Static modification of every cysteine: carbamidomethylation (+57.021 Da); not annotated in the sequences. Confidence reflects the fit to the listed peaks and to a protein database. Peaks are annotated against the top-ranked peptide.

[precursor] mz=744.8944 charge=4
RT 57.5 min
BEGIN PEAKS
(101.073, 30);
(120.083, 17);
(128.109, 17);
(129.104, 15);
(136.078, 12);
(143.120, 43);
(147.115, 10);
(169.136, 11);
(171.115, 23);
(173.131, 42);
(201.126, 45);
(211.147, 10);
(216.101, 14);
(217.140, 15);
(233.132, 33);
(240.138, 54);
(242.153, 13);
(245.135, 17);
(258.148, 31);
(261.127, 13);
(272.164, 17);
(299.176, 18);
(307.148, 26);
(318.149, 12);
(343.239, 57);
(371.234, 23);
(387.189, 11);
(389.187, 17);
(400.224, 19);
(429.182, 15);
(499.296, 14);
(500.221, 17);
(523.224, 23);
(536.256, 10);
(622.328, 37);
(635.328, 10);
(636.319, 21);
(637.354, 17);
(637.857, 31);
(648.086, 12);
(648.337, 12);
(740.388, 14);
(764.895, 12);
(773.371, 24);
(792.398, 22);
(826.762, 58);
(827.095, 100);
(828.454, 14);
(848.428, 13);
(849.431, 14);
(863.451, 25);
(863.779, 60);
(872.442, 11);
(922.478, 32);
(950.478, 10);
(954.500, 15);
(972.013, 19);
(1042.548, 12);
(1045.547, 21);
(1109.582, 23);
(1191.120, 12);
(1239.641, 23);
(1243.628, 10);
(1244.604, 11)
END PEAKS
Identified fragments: {"y1 +K": 147.115, "y2 +C": 307.148, "y4 +SE": 523.224, "y6 +HI": 773.371, "y6(2+)": 387.189, "y7 +V": 872.442, "y9 +GL": 1042.548, "y16(2+)": 922.478, "y17(2+) +V": 972.013, "y18(2+) +F": 1045.547, "y20(2+) +GA": 1109.582, "y21(2+) +Y": 1191.120, "y22(2+) +P": 1239.641, "y22(3+)": 826.762, "b2 +VT": 201.126, "b3 +G": 258.148, "b4 +I": 371.234, "b5 +Q": 499.296, "y1-H2O": 129.104, "b3-H2O": 240.138, "a2": 173.131, "a4": 343.239, "p-H2O(4+)": 740.388, "internal-GI-CO": 143.120, "internal-GI": 171.115, "internal-PY-CO": 233.132, "internal-IQ": 242.153, "internal-PY": 261.127, "internal-TGI": 272.164, "internal-GIQ": 299.176, "internal-PYG": 318.149, "internal-QPY": 389.187, "internal-TGIQ": 400.224, "internal-PYGAF": 536.256, "internal-PYGAFV": 635.328, "Q immonium": 101.073, "F immonium": 120.083, "Y immonium": 136.078, "y22(3+) iso1": 827.095}
ID: VTGIQPYGAFVSLDKETQGLVHISECK (secure, 99%)
Chemical formula: C132H210N34O42S | Mass error: +14.2 ppm | Share of listed intensity explained: 69% | Bonds covered: 15 of 26 | Order not shown by the fragments: V1-T2, G8-A9, S12-Q18, G19-L20, H22-I23, S24-E25

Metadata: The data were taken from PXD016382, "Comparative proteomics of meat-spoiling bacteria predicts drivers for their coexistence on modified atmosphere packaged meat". The digest was prepared with trypsin. The instrument in this experiment was Q Exactive HF-X; ions were fragmented by HCD.